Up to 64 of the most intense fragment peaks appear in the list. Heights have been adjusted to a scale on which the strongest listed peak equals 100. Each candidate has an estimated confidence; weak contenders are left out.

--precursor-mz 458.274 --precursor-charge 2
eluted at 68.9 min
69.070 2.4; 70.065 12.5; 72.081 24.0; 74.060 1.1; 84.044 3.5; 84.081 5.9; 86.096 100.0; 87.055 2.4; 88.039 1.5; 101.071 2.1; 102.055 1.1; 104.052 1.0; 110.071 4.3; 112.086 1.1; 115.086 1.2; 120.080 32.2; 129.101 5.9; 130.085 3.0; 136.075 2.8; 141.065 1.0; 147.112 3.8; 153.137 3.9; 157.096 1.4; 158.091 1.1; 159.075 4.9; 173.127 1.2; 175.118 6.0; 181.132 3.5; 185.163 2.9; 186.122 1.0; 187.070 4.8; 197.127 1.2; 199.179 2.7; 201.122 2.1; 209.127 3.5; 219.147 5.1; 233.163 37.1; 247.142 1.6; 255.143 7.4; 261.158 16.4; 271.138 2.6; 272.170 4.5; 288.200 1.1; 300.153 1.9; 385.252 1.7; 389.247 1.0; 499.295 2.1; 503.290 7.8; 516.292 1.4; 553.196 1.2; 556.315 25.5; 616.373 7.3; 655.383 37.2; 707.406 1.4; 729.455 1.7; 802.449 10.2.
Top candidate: IFVGNLPR
Probability correct: 99%
Not ruled out: none in contention
Elemental formula: C43H70N12O10 | Monoisotopic mass: 914.5338 Da | Explained intensity: 79% | Observed mass: 914.533 Da | Residues whose order the peaks leave open: none
Identified fragments:
ion	m/z
imm. P	70.065
imm. V	72.081
imm. L/I	86.096
imm. N	87.055
imm. R-NH3	112.086
imm. F	120.080
internal VG-CO	129.101
internal VG	157.096
y1-NH3	158.091
y1	175.118
internal FV-CO	219.147
a2	233.163
internal FV	247.142
y2-NH3	255.143
b2	261.158
internal VGN	271.138
y2	272.170
y3	385.252
y4	499.295
y5	556.315
y6	655.383
y7	802.449

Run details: Biological source: Sparus aurata. Experimental condition: material: skin mucus; treatment: repeated net-handling. Protein digestion was performed with trypsin. Acquisition was done on Q Exactive.